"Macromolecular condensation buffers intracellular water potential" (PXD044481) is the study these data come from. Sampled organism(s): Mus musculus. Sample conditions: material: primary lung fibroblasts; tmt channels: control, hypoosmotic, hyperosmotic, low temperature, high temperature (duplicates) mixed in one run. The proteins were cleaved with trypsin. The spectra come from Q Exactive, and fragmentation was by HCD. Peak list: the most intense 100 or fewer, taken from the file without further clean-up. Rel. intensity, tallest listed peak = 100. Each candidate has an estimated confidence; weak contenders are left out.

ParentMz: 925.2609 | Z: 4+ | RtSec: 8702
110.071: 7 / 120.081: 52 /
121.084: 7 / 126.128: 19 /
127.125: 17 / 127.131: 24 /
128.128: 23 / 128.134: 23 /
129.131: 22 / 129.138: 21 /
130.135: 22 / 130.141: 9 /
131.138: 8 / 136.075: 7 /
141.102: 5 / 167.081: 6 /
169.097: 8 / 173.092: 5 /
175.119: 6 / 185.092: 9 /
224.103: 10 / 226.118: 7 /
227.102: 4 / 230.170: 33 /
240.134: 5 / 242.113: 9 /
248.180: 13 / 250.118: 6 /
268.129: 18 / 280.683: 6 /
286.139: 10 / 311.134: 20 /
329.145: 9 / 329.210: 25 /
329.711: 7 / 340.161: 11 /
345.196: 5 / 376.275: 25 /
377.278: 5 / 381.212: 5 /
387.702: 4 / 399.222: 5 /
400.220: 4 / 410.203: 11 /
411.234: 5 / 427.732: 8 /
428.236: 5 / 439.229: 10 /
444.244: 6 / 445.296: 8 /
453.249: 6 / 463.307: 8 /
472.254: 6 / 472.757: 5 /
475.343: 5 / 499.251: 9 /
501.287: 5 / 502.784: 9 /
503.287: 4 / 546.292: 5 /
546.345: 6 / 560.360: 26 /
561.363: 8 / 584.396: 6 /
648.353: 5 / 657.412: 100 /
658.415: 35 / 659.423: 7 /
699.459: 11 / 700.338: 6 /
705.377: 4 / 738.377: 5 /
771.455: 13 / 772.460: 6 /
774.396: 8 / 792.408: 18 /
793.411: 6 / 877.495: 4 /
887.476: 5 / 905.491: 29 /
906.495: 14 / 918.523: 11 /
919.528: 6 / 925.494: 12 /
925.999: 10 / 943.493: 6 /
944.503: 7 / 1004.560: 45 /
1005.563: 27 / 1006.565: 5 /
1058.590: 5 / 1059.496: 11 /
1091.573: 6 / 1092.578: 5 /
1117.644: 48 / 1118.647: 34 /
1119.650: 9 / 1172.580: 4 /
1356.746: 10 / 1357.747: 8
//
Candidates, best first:
* (tmt)-DVGFGSLVLPSGSVAGSLAPSTLPAGNVFNPPSK(tmt), 90%
Mods: a TMT 6/10/11-plex tag on the N-terminus and a TMT 6/10/11-plex tag on K34
Calculated mass: 3697.0133 Da
Error: +0.3 ppm
Backbone bonds with an ion: 15 of 33
From protein: SR-related and CTD-associated factor 8 (Scaf8, Q6DID3)
Position in protein: 729-762
Taxon: Mus musculus
Observed mass: 3697.014 Da
Labelled peaks: 120.081: imm. F; 121.084: imm. F isotope; 126.128: reporter; 127.125: reporter; 127.131: reporter; 128.128: reporter; 128.134: reporter; 129.131: reporter; 129.138: reporter; 130.135: reporter; 130.141: reporter; 131.138: reporter; 141.102: int. AP-CO; 167.081: int. PS-H2O; 169.097: int. AP; 185.092: int. PS; 224.103: int. PSG-H2O; 226.118: int. PAG; 230.170: whole tag; 242.113: int. PSG; 268.129: int. PST-H2O; 280.683: y3++; 286.139: int. PST; 329.145: int. PSGS; 329.210: y4++; 329.711: y4++ isotope; 340.161: int. PAGN; 345.196: b1+; 376.275: y1+; 377.278: y1+ isotope; 399.222: int. PSTL; 439.229: int. PAGNV; 445.296: y2-H2O+; 463.307: y2+; 499.251: int. PSGSVA; 501.287: b3+; 560.360: y3+; 561.363: y3+ isotope; 648.353: b4+; 657.412: y4+; 658.415: y4+ isotope; 659.423: y4+ 2nd isotope; 705.377: b5+; 771.455: y5+; 772.460: y5+ isotope; 774.396: b6-H2O+; 792.408: b6+; 793.411: b6+ isotope; 877.495: a7+; 887.476: b7-H2O+; 905.491: b7+; 906.495: b7+ isotope; 918.523: y6+; 919.528: y6+ isotope; 1004.560: b8+; 1005.563: b8+ isotope; 1006.565: b8+ 2nd isotope; 1117.644: b9+; 1118.647: b9+ isotope; 1119.650: b9+ 2nd isotope; 1356.746: y11+; 1357.747: y11+ isotope